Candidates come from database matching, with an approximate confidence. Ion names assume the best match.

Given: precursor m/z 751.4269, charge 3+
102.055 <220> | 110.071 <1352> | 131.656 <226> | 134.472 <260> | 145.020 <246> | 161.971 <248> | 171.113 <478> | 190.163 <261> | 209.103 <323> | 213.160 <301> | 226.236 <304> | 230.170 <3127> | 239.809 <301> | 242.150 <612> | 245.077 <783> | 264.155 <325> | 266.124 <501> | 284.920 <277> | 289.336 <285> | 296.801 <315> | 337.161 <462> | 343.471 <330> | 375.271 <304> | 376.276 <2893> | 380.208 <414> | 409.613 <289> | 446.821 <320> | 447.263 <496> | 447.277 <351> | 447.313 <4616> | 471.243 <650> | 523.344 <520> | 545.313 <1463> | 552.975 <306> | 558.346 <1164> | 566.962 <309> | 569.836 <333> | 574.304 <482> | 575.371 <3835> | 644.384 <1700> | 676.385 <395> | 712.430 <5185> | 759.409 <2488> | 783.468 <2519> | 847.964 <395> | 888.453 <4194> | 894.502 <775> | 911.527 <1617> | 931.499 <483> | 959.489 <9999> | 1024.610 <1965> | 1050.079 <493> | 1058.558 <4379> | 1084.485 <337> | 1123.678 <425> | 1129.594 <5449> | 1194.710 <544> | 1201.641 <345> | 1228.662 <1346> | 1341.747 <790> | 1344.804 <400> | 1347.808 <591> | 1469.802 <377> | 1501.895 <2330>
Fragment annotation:
ion	m/z
imm(E)	102.055
imm(H)	110.071
internal AV	171.113
internal AH	209.103
internal VL	213.160
intact tag	230.170
internal LQ	242.150
internal DE	245.077
b2-H2O++	264.155
internal HQ	266.124
internal QAH	337.161
y1	376.276
b4++	380.208
y2	447.313
b6-H2O++	471.243
b2	545.313
y3-NH3	558.346
y3	575.371
b3	644.384
y4	712.430
b4	759.409
y5	783.468
b5	888.453
y6-NH3	894.502
y6	911.527
a6	931.499
b6	959.489
y7	1024.610
b7	1058.558
y8	1123.678
b8	1129.594
y9	1194.710
b9	1228.662
b10	1341.747
b11	1469.802
Suggested sequence: (tmt)-SK(succ)VDEAVAVLQAHQAK(tmt) (confidence 90%)
Mods: a TMT 6/10/11-plex tag on the N-terminus, succinylation on K2 and a TMT 6/10/11-plex tag on K16
Elemental formula: C93[13C]8H168N24[15N]2O31
Precursor error: +0.5 ppm
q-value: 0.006
Observed mass: 2251.259 Da

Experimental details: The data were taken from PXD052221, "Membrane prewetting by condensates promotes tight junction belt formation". Taxonomy: Canis lupus familiaris. Sample conditions: strain: MDCK-II. The proteins underwent trypsin digestion. Spectra were acquired on Orbitrap Fusion Lumos.